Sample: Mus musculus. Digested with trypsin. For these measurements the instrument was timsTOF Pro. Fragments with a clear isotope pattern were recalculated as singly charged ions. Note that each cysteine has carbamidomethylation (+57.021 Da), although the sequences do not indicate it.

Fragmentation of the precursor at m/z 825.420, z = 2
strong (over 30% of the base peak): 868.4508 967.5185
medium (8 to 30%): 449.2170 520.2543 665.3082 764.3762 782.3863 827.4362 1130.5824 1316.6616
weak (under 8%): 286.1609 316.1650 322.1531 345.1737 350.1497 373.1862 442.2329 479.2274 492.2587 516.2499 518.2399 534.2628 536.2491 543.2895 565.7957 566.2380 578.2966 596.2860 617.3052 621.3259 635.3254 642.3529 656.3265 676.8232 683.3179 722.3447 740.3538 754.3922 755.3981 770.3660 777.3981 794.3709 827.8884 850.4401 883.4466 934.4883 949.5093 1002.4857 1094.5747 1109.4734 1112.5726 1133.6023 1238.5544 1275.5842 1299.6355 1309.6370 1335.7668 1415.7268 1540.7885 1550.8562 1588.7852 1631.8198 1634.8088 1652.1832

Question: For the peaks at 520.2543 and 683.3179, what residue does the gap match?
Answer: The step is 163.0636; tyrosine (Y) has residue mass 163.0633 and matches it.

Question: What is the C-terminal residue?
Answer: K, lysine.

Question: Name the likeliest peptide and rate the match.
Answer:
#1 FSVWYVPEVTGTHK	secure

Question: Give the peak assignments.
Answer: [(316.1650, "b(3)-H2O+"), (322.1531, "int. WY-CO"), (350.1497, "int. WY"), (373.1862, "int. SVW"), (449.2170, "int. VWY"), (492.2587, "a(4)+"), (520.2543, "b(4)+"), (536.2491, "int. SVWY"), (543.2895, "y(5)+"), (565.7957, "y(10)++"), (642.3529, "y(6)+"), (665.3082, "b(5)-H2O+"), (683.3179, "b(5)+"), (754.3922, "a(6)+"), (764.3762, "b(6)-H2O+"), (782.3863, "b(6)+"), (850.4401, "y(8)-H2O+"), (868.4508, "y(8)+"), (949.5093, "y(9)-H2O+"), (967.5185, "y(9)+"), (1112.5726, "y(10)-H2O+"), (1130.5824, "y(10)+"), (1299.6355, "y(11)-NH3+"), (1316.6616, "y(11)+"), (1415.7268, "y(12)+")]

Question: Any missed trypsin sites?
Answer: Missed cleavages: none.

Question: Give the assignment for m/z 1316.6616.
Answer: The annotation at m/z 1316.6616 is y(11)+, which stands for the last 11 residues (WYVPEVTGTHK), charge 1+.

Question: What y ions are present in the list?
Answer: y5, y6, y8, y9, y10, y11 and y12.

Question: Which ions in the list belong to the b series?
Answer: b4, b5 and b6.